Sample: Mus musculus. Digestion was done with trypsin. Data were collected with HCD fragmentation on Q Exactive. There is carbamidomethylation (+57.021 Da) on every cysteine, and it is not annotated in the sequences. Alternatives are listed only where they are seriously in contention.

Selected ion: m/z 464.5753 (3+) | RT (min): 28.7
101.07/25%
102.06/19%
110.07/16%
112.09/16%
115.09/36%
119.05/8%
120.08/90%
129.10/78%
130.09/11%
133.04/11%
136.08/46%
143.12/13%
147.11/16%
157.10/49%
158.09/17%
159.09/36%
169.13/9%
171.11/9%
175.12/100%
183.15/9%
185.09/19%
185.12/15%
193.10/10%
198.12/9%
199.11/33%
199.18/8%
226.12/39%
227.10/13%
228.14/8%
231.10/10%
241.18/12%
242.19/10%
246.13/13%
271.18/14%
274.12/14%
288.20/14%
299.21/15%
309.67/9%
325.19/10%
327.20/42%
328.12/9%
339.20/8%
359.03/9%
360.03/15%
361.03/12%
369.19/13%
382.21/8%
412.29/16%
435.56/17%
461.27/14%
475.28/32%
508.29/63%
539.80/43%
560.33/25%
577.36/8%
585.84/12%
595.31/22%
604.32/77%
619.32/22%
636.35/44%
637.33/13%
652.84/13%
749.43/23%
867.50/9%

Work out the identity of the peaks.
imm(E) = 102.06; imm(R-NH3) = 112.09; imm(F) = 120.08; a2 = 157.10; y1-NH3 = 158.09; imm(W) = 159.09; y1 = 175.12; b2 = 185.09; y10+++ = 435.56; y3-NH3 = 461.27; y7++ = 475.28; y8++ = 539.80; y4-NH3 = 560.33; y4 = 577.36; y9-H2O++ = 595.31; y9++ = 604.32; y10++ = 652.84

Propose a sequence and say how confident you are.
SPEESWVVFRR
How sure: 0.99